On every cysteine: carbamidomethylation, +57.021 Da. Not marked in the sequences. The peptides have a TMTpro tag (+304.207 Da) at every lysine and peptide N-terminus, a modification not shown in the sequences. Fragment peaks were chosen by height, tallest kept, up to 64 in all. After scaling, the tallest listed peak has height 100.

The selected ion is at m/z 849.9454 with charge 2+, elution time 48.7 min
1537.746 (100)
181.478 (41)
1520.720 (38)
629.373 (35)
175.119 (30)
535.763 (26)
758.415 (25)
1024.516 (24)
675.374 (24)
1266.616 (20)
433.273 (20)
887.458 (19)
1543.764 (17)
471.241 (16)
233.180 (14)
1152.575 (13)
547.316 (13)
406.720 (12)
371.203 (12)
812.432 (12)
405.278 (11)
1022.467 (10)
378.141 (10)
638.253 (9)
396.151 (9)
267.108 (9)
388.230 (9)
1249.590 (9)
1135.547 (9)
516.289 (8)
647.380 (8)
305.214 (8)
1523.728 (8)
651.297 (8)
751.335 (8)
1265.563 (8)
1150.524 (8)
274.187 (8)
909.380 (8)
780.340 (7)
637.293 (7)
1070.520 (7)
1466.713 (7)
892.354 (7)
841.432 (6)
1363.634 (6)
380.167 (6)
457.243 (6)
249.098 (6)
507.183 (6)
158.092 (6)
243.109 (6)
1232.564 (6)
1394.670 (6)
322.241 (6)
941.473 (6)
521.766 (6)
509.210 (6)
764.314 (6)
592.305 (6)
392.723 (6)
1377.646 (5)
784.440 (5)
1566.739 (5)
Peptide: QNQHEELQNVR - almost certain, 99%
Calculated mass: 1697.8770 Da
Precursor mass error: -0.4 ppm
Intensity explained: 54%
Cleavages seen: 10 of 10
Order not shown by the fragments: none
Identified fragments:
y1-NH3 158.092
y1 175.119
internal-NQ 243.109
internal-HE-H2O 249.098
internal-HE 267.108
y2 274.187
whole tag 305.214
y3-NH3 371.203
internal-HEE-H2O 378.141
internal-NQH 380.167
y3 388.230
internal-HEE 396.151
a1 405.278
b1 433.273
b5^2 471.241
internal-NQHE 509.210
y4 516.289
b6^2 535.763
b2 547.316
b7^2 592.305
y5 629.373
a3 647.380
b3 675.374
y6 758.415
a4 784.440
b4 812.432
parent-NH3^2 841.432
y7 887.458
b5 941.473
y8 1024.516
b6 1070.520
y9-NH3 1135.547
y9 1152.575
y10-NH3 1249.590
y10 1266.616

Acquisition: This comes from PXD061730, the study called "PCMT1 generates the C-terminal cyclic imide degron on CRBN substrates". Organisms in this study: Homo sapiens and Mus musculus. Sample conditions: run type: fraction series; material: hippocampus; tmt channels: wild type and Crbn knockout mice (4 each); fraction: 7. Protein digestion was performed with trypsin. The instrument was Orbitrap Eclipse, and the fragmentation method was HCD.